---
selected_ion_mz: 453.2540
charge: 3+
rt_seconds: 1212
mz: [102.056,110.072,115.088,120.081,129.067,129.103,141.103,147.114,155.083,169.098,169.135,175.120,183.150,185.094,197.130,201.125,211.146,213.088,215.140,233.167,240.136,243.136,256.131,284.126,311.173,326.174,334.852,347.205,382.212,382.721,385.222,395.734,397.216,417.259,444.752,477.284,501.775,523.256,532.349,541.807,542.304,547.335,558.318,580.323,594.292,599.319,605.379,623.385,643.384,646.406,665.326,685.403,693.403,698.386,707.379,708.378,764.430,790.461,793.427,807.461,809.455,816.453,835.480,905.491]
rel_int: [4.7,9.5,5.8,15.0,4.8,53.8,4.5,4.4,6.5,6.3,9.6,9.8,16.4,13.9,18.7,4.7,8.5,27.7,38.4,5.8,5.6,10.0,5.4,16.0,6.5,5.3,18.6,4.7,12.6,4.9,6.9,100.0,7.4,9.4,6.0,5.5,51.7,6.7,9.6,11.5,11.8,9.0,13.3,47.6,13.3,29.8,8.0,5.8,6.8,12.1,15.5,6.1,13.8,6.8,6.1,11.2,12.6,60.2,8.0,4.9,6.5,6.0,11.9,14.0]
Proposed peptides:
1) EILPDPIYKNR - 90%
Modifications: none; Molecular formula: C62H100N16O18; Error: +0.0 ppm; Intensity explained: 51%; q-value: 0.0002; Species: Acididesulfobacillus acetoxydans; Observed mass: 1356.740 Da; Residues the ladder does not order: E1-I2, K9-N10
Fragment assignments: 102.056 a1 | 175.120 y1 | 183.150 internal-LP-CO | 185.094 internal-PD-CO | 211.146 internal-LP | 213.088 internal-PD | 215.140 a2 | 243.136 b2 | 326.174 internal-LPD | 334.852 y8^3 | 347.205 y5^2 | 395.734 y6^2 | 417.259 y3 | 501.775 y8^2 | 558.318 y9^2 | 580.323 y4 | 693.403 y5 | 790.461 y6 | 905.491 y7

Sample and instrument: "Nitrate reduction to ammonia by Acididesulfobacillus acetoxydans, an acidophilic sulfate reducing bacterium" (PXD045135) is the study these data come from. Source organism: Acididesulfobacillus acetoxydans. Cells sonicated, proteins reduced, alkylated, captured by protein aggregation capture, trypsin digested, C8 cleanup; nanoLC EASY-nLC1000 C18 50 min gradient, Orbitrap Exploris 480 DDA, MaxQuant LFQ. Sample details: strain: DSM 29876; material: cells; medium: anoxic basal medium with glycerol and yeast extract; time: mid-exponential phase; treatment: nitrate as electron acceptor (20 mM nitrate). Enzyme: trypsin. MS instrument: Orbitrap Exploris 480 | fragmentation: HCD.